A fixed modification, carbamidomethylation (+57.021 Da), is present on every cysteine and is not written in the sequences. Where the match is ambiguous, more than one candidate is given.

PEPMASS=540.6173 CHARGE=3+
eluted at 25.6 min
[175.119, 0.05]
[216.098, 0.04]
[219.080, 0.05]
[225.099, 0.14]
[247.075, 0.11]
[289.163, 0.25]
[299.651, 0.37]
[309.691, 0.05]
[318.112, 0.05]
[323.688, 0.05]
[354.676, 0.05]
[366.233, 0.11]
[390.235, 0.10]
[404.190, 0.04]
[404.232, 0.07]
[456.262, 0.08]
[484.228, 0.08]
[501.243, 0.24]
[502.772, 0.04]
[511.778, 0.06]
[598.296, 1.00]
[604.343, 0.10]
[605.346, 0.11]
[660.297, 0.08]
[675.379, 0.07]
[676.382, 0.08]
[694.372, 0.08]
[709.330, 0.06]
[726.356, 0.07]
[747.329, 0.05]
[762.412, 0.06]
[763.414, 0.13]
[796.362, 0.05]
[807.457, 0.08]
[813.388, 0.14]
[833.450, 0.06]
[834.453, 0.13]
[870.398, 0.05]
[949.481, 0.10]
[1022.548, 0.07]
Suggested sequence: SHKPLMLSQPPDNR (confidence 99%)
Formula: C69H114N22O21S; Theoretical neutral mass: 1618.8250 Da; Error: +3.2 ppm; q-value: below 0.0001; Taxon: Cricetulus griseus
Peak labels:
175.12 → y1
216.10 → int(SQ)
225.10 → b2
289.16 → y2
299.65 → y5++
354.68 → y6-H2O++
404.19 → y3
404.23 → b7++
501.24 → y4
502.77 → b9-H2O++
511.78 → b9++
598.30 → y5
694.37 → b6
709.33 → y6-NH3
726.36 → y6
796.36 → y7-NH3
807.46 → b7
813.39 → y7
1022.55 → b9
Probable second peptide in the scan: MDASASAATVR/2 at m/z 540.26, with b2 247.08, b3 318.11, y6 604.34, y7 675.38, y8 762.41, y9 833.45

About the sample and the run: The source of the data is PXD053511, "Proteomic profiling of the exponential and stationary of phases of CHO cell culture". Sample from Cricetulus griseus. Proteins were digested with trypsin. Peptides were fragmented with HCD and the spectra were recorded on Orbitrap Eclipse.